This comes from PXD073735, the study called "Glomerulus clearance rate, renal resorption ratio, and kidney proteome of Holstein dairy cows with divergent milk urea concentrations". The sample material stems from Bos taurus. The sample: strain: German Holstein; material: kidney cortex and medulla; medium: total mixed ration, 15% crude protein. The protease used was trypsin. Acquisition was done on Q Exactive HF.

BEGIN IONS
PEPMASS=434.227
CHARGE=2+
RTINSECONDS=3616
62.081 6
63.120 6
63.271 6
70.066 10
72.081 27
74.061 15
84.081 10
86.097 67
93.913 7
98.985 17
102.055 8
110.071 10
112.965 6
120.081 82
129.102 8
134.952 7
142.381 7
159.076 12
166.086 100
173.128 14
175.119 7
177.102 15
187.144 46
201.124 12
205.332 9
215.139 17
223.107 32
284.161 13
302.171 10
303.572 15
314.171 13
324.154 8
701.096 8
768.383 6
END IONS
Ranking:
  TLSIETGF, probability 0.99
Explained intensity: 69%
Backbone bonds with an ion: 5 of 7
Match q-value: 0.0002
Peak annotations: a1 = 74.061, imm L/I = 86.097, imm E = 102.055, imm F = 120.081, internal-TG = 159.076, y1 = 166.086, internal-LS-CO = 173.128, a2 = 187.144, internal-LS = 201.124, b2 = 215.139, y2 = 223.107, b3-H2O = 284.161, b3 = 302.171, y3 = 324.154